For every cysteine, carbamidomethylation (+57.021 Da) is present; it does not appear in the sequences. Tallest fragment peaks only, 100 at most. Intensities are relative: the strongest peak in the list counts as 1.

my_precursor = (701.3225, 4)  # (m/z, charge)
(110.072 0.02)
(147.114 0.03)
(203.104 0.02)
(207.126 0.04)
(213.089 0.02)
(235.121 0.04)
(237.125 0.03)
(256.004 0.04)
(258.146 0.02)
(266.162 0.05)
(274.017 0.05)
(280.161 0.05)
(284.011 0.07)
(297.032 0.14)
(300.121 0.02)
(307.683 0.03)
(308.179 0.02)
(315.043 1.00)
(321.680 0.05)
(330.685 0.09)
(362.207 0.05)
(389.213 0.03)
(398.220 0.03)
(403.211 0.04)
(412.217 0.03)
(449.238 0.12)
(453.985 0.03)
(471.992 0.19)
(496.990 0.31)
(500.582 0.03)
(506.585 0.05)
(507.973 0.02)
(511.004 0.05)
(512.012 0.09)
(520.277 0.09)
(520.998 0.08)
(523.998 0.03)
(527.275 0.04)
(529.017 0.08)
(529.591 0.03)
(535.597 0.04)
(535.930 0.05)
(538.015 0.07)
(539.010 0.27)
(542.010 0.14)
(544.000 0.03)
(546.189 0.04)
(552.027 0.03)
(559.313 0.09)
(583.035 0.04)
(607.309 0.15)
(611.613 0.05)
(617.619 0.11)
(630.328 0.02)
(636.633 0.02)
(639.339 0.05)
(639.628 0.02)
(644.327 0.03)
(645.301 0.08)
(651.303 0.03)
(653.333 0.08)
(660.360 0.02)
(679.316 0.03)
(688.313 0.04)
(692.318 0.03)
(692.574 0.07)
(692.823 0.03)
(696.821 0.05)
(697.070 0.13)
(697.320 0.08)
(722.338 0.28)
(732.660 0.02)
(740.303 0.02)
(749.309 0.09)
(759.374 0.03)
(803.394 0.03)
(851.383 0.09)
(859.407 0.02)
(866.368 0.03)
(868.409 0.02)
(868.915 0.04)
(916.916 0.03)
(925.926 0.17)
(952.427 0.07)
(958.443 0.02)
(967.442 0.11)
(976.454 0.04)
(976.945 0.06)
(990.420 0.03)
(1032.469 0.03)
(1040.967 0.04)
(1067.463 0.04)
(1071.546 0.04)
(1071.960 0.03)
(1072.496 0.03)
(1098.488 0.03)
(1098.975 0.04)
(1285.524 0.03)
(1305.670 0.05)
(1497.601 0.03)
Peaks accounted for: 147.114 y1 | 362.207 y3 | 449.238 y4 | 520.277 y5 | 607.309 y6 | 722.338 y7 | 851.383 y8 | 952.427 y9 | 1067.463 y10 | 1285.524 y12 | 1497.601 y14 | 749.309 y14++ | 866.368 y16++ | 990.420 y18++ | 1071.960 y19++ | 559.313 b5 | 280.161 b5++ | 660.360 b6 | 330.685 b6++ | 412.217 b7++ | 1071.546 b9 | 1305.670 b11 | 653.333 b11++ | 759.374 b13++ | 506.585 b13+++ | 535.597 b14+++ | 868.409 b15++ | 925.926 b16++ | 617.619 b16+++ | 976.454 b17++ | 651.303 b17+++ | 1040.967 b18++ | 1098.488 b19++ | 732.660 b19+++ | 258.146 y2-NH3 | 740.303 y14-H2O++ | 321.680 b6-H2O++ | 403.211 b7-H2O++ | 527.275 b9-H2O++ | 644.327 b11-H2O++ | 859.407 b15-H2O++ | 916.916 b16-H2O++ | 967.442 b17-H2O++ | 696.821 parent-H2O++++ | 697.070 parent-NH3++++ | 207.126 internal PH-CO | 213.089 internal PD | 235.121 internal PH | 300.121 internal PDS | 546.189 internal PDSMD | 110.072 Imm-H | 535.930 b14+++ isotope | 697.320 parent-NH3++++ isotope | 868.915 b15++ isotope
Hits:
- APRPHTYFTPHPDSMDTEDSASSQK	99%
Modified residues: none
Chemical formula: C119H176N34O43S
Calculated mass: 2801.2351 Da
Explained intensity: 46%
Protein match: Centrosomal protein of 72 kDa (CEP72, Q9P209)
Residues: 290-314
Organism: Homo sapiens
Neutral mass: 2801.261 Da
Order not fixed by the main ion series: A1-H5, F8-T9, P10-H11, P12-D13, S23-Q24

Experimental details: Sample organism: Homo sapiens. The proteins were cleaved with trypsin. These are HCD spectra.